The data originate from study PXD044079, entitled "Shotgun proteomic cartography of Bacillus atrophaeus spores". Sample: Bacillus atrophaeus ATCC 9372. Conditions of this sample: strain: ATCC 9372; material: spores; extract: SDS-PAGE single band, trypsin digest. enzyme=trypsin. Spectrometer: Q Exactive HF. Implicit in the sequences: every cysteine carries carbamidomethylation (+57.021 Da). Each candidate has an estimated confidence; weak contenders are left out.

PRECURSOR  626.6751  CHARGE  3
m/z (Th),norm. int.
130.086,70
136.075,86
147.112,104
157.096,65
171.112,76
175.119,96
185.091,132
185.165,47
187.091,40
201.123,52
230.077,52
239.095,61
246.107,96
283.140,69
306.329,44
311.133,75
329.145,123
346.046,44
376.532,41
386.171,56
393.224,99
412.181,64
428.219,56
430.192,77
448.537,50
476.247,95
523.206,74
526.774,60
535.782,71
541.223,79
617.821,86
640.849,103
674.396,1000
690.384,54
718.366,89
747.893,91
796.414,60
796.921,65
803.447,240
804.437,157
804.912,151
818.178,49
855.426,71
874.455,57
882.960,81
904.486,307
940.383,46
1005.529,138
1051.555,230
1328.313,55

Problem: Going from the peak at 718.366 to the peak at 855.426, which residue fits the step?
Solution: gap=137.060; residue=histidine (H); residue mass=137.059

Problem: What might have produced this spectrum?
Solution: LGVNDVTKPVHELSGGQK
Probability correct: 99%

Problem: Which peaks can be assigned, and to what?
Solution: 147.11 y1; 476.25 y5; 718.37 y7; 855.43 y8; 428.22 y8 2+; 1051.56 y10; 640.85 y12 2+; 690.38 y13 2+; 747.89 y14 2+; 804.91 y15 2+; 882.96 y17 2+; 171.11 b2; 130.09 y1-NH3; 796.41 y15-NH3 2+; 874.46 y17-NH3 2+; 329.15 internal-VND; 430.19 internal-NDVT; 796.92 y15-NH3 2+ 13C
Probable second peptide in the scan: SGTTTEPAIAFR, charge 2, m/z 625.82; its peaks: 175.12 y1; 246.11 b3; 393.22 y3; 674.40 y6; 904.49 y8; 1005.53 y9